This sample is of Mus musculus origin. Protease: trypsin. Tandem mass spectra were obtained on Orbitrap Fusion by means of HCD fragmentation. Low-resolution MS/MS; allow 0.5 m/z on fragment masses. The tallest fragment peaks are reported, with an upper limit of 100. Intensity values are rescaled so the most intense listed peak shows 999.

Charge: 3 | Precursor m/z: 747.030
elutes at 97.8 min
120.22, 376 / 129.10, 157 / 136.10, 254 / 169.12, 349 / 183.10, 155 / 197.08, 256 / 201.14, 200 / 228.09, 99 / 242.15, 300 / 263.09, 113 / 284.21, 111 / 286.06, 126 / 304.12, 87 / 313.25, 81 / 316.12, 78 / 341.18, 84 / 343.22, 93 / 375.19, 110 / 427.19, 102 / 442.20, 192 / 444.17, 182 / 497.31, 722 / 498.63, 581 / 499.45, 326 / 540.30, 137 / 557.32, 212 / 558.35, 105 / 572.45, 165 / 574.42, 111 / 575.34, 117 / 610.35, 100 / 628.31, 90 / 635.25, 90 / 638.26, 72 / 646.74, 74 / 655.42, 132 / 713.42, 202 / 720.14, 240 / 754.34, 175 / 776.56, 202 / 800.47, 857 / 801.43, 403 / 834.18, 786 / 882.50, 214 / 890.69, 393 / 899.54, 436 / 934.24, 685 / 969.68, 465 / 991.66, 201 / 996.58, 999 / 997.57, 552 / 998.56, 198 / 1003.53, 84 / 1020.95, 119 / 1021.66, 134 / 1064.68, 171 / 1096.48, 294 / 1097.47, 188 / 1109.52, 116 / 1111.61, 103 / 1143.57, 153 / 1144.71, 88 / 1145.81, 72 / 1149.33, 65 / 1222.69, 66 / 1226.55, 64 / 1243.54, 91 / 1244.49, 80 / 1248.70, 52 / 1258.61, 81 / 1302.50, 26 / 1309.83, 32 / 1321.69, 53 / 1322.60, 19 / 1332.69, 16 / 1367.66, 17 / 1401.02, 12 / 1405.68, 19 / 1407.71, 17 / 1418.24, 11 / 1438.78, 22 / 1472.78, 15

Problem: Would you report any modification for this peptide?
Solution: No modifications to list.

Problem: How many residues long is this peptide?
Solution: 20 residues long.

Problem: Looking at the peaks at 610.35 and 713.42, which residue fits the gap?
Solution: With a residue mass of 103.01, cysteine (C) matches the gap of 103.07.

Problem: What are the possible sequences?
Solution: LQAEDYNFDFPVSCLPGPVK - confident

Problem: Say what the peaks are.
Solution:
120.22	immonium F
129.10	y1-H2O
136.10	immonium Y
228.09	y2-H2O
242.15	b2
313.25	b3
343.22	y3
442.20	b4
497.31	y5
498.63	y10++
540.30	b5-NH3
557.32	b5
558.35	b5 isotope
572.45	y11++
610.35	y6
713.42	y7
800.47	y8
801.43	y8 isotope
882.50	y9-NH3
899.54	y9
996.58	y10
1096.48	b9
1097.47	b9 isotope
1143.57	y11
1144.71	y11 isotope
1226.55	b10-NH3
1243.54	b10
1244.49	b10 isotope
1258.61	y12
1405.68	y13

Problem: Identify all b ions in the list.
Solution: b2, b3, b4, b5, b9 and b10.

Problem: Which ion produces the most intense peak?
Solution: The ion y10 accounts for m/z 996.58: the last 10 residues (PVSCLPGPVK), charge 1+.